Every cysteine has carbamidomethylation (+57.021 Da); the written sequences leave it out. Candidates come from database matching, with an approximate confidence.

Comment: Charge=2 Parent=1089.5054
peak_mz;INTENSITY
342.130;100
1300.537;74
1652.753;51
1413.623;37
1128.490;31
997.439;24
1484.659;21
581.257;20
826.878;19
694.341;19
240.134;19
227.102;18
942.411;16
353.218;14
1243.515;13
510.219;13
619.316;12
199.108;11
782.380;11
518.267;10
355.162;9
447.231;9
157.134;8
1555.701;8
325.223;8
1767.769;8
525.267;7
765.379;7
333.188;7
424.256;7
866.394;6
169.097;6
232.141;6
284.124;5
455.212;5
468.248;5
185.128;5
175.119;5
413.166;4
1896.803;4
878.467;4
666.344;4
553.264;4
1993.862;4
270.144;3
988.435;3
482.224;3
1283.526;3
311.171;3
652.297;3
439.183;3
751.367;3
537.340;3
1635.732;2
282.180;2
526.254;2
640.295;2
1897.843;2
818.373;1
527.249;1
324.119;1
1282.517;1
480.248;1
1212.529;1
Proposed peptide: ALPEDPAALGDWCYTANTGR
Conf.: almost certain
Modified residues: only the fixed ones; Observed mass: 2176.996 Da; Order not fixed by the main ion series: A1-L2
Assignments: 157.134 [a2] | 169.097 [internal PA] | 175.119 [y1] | 185.128 [b2] | 199.108 [internal PE-CO] | 227.102 [internal PE] | 232.141 [y2] | 240.134 [internal PAA] | 282.180 [b3] | 284.124 [internal DPA] | 324.119 [internal PED-H2O] | 333.188 [y3] | 342.130 [internal PED] | 353.218 [internal PAAL] | 355.162 [internal DPAA] | 413.166 [internal EDPA] | 439.183 [internal PEDP] | 447.231 [y4] | 455.212 [internal LPED] | 510.219 [internal PEDPA] | 518.267 [y5] | 525.267 [internal PAALGD] | 526.254 [b5] | 581.257 [internal PEDPAA] | 619.316 [y6] | 666.344 [a7] | 694.341 [b7] | 765.379 [b8] | 782.380 [y7] | 826.878 [y15²⁺] | 878.467 [b9] | 942.411 [y8] | 988.435 [y18-H2O²⁺] | 997.439 [y18²⁺] | 1128.490 [y9] | 1243.515 [y10] | 1282.517 [y11-H2O] | 1300.537 [y11] | 1413.623 [y12] | 1484.659 [y13] | 1555.701 [y14] | 1635.732 [y15-NH3] | 1652.753 [y15] | 1767.769 [y16] | 1896.803 [y17] | 1993.862 [y18]

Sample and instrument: The specimen is from Myxococcus xanthus DK 1622. Conditions of this sample: strain: DK1622 derivative. Protein digestion was performed with trypsin. The spectra were recorded on Q Exactive.